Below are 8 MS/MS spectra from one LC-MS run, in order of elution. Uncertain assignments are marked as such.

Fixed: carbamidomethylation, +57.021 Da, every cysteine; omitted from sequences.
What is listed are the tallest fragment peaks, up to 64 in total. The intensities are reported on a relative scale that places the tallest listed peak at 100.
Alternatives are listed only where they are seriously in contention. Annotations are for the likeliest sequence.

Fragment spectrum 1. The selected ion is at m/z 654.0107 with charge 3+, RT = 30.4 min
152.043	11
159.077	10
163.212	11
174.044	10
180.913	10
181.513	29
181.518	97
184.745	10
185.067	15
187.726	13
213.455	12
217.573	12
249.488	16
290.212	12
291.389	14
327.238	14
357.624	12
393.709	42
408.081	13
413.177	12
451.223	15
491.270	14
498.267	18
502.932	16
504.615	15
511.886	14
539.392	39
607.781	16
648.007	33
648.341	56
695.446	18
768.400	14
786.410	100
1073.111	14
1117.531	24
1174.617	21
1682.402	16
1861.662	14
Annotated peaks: 159.077 internal GT, 327.238 b3, 393.709 y7^2, 413.177 internal PSNN, 451.223 y8^2, 539.392 b5, 648.007 p-18^3, 648.341 p-17^3, 695.446 b7-18, 768.400 y7-18, 786.410 y7, 1174.617 b12
Proposed sequence: KVVLVSSMGGTDPSNNLNK (possible)
Neutral mass: 1959.010 Da

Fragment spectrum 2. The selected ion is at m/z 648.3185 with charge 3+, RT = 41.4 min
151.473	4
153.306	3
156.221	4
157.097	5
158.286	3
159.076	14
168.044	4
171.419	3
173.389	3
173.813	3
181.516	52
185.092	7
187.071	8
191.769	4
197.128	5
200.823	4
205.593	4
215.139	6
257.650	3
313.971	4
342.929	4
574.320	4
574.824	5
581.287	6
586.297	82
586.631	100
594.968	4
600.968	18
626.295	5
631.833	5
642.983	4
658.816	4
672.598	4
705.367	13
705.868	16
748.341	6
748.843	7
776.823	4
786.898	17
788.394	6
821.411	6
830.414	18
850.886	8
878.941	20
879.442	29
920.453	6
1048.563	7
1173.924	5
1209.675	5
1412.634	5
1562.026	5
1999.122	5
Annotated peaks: 159.076 a2, 187.071 b2, 574.320 y11^2, 574.824 y11^2 iso1, 586.297 y16^3, 586.631 y16^3 iso1, 631.833 y12^2, 705.367 y13^2, 705.868 y13^2 iso1, 786.898 y14^2, 821.411 y15-18^2, 830.414 y15^2, 878.941 y16^2, 879.442 y16^2 iso1, 1048.563 y10
Proposed sequence: DAPSYFDVSTNKVSVGEK (probable)
Modifications: none; Precursor error: +0.9 ppm; Backbone bonds with an ion: 7 of 17; Neutral mass: 1941.934 Da; Order not fixed by the main ion series: D1-A2, S9-K18

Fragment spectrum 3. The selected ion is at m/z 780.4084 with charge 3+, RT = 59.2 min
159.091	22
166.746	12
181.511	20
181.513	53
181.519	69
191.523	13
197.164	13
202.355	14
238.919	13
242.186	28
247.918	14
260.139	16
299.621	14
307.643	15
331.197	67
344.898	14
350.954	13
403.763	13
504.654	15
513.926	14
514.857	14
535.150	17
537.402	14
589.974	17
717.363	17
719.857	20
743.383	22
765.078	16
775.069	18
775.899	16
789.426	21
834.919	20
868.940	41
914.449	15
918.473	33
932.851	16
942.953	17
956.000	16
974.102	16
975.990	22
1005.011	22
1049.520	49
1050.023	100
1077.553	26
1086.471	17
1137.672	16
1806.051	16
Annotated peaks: 159.091 imm W, 242.186 b2, 331.197 y3, 775.899 y16^2, 789.426 b6, 868.940 y17^2, 918.473 y18^2, 975.990 y19^2, 1005.011 b19^2, 1049.520 y20^2, 1050.023 y20^2 iso1
Proposed sequence: IKFDVWLDALSGNHQAAAAPSK (probable)
Modifications: none; Precursor error: -1.5 ppm; Backbone bonds with an ion: 6 of 21; Neutral mass: 2338.203 Da; Order not fixed by the main ion series: I1-K2, L7-A19, P20-K22

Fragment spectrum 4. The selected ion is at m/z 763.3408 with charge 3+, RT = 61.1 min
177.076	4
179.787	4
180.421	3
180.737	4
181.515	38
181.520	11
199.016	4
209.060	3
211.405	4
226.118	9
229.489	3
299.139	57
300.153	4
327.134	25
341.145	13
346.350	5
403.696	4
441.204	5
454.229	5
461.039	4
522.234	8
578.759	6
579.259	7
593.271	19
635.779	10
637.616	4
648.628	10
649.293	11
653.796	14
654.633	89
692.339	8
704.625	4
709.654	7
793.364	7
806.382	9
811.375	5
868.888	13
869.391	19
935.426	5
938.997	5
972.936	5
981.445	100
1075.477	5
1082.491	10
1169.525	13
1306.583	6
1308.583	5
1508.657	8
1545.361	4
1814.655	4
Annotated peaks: 226.118 internal PQ, 299.139 a2, 300.153 internal DIA, 327.134 b2, 341.145 internal PQD, 403.696 y7^2, 454.229 internal PQDI, 522.234 y4, 593.271 y5, 653.796 y11^2, 654.633 y17^3, 692.339 y6, 806.382 y7, 811.375 y14^2, 868.888 y15^2, 869.391 y15^2 iso1, 935.426 y8, 972.936 y17-17^2, 981.445 y17^2, 1082.491 y9, 1169.525 y10, 1306.583 y11, 1508.657 y13
Proposed sequence: YYPQDIAMHSFENVASMER (confident)
Modifications: none; Precursor error: -1.4 ppm; Backbone bonds with an ion: 12 of 18; Neutral mass: 2287.001 Da; Order not fixed by the main ion series: P3-Q4, A7-M8, S16-R19

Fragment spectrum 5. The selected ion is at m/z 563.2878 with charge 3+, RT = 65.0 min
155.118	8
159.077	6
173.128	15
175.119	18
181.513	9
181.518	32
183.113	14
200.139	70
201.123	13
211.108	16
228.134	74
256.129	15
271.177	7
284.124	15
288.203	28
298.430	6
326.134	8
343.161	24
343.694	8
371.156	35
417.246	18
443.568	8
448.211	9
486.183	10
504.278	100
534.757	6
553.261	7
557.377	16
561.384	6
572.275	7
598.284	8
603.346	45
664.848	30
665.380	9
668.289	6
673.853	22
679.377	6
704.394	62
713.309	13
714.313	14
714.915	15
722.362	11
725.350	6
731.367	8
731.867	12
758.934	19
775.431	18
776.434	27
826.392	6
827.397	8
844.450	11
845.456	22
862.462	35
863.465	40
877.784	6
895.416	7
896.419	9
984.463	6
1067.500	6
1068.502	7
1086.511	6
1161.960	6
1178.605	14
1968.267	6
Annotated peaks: 159.077 internal AS, 173.128 internal LS-28, 175.119 y1, 183.113 internal LS-18, 200.139 a2, 201.123 internal LS, 211.108 b2-17, 228.134 b2, 256.129 internal PAS, 271.177 y2-17, 284.124 internal DPA, 288.203 y2, 326.134 b3-17, 343.161 b3, 343.694 y6-18^2, 371.156 internal DPAS, 417.246 y3, 504.278 y4, 598.284 b6, 603.346 y5, 704.394 y6, 713.309 b7, 775.431 y7, 826.392 b8, 844.450 y8-18, 862.462 y8, 895.416 b9-18, 984.463 b10, 1067.500 b11-18, 1068.502 b11-18 iso1
Proposed sequence: NLDPASDLSATVSELR (confident)
Modifications: none; Precursor error: -0.5 ppm; Backbone bonds with an ion: 12 of 15; Neutral mass: 1686.842 Da; Order not fixed by the main ion series: N1-L2, P4-S6

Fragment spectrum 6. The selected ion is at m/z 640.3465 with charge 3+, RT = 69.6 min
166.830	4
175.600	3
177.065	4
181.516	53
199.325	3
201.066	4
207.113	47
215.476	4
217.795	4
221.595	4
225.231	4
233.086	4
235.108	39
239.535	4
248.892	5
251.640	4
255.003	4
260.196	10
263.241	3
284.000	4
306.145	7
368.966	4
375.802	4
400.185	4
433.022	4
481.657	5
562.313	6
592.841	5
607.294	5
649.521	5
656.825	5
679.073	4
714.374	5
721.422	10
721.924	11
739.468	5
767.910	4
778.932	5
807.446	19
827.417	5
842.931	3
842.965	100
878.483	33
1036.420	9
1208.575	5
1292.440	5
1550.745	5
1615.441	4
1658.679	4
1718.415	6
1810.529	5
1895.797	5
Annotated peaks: 207.113 a2, 235.108 b2, 260.196 y2, 306.145 b3, 562.313 y15^3, 721.422 y12^2, 721.924 y12^2 iso1, 778.932 y13^2, 807.446 y14^2, 842.965 y15^2, 878.483 y16^2
Proposed sequence: YAAGDNSLEREIQVLLK (probable)
Modifications: none; Precursor error: +0.9 ppm; Backbone bonds with an ion: 6 of 16; Neutral mass: 1918.018 Da; Order not fixed by the main ion series: N6-L15, L16-K17

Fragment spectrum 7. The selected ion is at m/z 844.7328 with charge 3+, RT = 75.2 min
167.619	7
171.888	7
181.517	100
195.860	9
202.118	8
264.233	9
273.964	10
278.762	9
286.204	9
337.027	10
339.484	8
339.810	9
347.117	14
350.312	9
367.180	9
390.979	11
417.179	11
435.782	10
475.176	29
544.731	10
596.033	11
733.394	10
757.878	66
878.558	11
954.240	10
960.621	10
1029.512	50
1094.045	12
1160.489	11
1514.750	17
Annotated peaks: 347.117 b2, 475.176 b3, 757.878 y13^2, 1029.512 y18^2, 1514.750 y13
Proposed sequence: CWQPADFLPPSEDPDFLDKVR (possible)
Neutral mass: 2531.177 Da

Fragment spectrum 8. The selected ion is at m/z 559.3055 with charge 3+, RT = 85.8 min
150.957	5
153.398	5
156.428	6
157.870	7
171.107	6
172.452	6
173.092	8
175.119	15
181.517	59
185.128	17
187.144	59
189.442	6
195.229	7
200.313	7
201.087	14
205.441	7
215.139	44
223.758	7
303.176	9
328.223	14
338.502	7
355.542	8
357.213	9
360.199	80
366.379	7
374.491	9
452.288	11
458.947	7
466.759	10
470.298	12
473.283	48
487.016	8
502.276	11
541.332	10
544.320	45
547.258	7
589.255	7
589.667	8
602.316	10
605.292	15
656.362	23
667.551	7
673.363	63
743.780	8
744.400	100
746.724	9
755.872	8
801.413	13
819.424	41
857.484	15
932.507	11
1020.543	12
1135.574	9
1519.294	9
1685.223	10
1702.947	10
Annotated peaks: 173.092 internal AE-28, 175.119 y1, 185.128 internal IA, 187.144 a2, 201.087 internal AE, 215.139 b2, 303.176 y2, 328.223 b3, 360.199 y3, 452.288 b5-18, 470.298 b5, 473.283 y4, 541.332 b6, 544.320 y5, 656.362 b7, 673.363 y6, 744.400 y7, 801.413 b8-18, 819.424 b8, 857.484 y8, 932.507 b9, 1020.543 y9, 1135.574 y10
Proposed sequence: TLIAAADYIAEALGQR (confident)
Modifications: none; Precursor error: +0.3 ppm; Backbone bonds with an ion: 13 of 15; Neutral mass: 1674.895 Da; Order not fixed by the main ion series: T1-L2

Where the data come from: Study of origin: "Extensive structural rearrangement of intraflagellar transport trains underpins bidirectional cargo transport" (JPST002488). Sample organism: Chlamydomonas reinhardtii. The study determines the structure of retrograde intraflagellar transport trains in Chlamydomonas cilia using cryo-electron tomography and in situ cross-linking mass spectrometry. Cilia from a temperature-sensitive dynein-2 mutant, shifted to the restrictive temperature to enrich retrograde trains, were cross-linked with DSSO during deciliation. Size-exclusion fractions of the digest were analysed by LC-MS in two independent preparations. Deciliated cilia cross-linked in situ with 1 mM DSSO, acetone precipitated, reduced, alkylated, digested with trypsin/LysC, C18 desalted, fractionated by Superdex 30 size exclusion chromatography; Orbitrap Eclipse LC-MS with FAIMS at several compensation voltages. Recorded for this sample: strain: CC-4422 (dhc1b-3, mt+); genotype: dhc1b-3 temperature-sensitive dynein-2 heavy chain mutant; material: cilia; treatment: 34 °C for 10 hours, in situ DSSO cross-linking; medium: Tris-acetate-phosphate (TAP); extract: DSSO cross-linked peptides, size exclusion chromatography fraction; fraction: SEC C4. enzyme=trypsin. What were the spectra measured on? Orbitrap Eclipse.